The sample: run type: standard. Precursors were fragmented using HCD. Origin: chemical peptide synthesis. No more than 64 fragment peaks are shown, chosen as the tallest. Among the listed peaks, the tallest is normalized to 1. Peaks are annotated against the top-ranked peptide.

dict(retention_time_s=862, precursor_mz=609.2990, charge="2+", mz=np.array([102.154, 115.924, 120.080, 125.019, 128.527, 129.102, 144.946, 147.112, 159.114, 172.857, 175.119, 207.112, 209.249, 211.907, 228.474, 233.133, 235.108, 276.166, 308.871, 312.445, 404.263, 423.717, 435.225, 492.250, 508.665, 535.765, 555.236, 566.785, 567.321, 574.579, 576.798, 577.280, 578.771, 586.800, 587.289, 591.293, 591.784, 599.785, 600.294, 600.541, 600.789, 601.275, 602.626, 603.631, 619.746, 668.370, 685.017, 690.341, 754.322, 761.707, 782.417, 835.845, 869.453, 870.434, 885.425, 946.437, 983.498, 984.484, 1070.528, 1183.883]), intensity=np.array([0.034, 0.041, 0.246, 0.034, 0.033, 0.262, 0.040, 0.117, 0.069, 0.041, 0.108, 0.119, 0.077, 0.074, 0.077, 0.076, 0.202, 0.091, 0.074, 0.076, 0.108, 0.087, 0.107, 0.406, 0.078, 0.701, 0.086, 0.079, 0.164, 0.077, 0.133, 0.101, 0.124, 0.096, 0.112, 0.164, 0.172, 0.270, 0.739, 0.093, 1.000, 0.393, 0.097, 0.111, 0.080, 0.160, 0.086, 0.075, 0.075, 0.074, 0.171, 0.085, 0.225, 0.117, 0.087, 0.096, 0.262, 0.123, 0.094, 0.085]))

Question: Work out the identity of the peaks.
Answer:
- y1, 175.119
- y2, 276.166
- y3, 404.263
- y4, 567.321
- y5, 668.370
- y6, 782.417
- y7, 869.453
- y7 2+, 435.225
- y8, 983.498
- y8 2+, 492.250
- y9, 1070.528
- y9 2+, 535.765
- b2, 235.108
- a2, 207.112
- parent-H2O 2+, 600.294
- parent-NH3 2+, 600.789
- immonium F, 120.080

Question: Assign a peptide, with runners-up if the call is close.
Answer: FSNSNTYKTR (99%)

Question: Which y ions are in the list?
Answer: y1, y2, y3, y4, y5, y6, y7, y8 and y9.

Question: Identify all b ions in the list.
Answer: b2.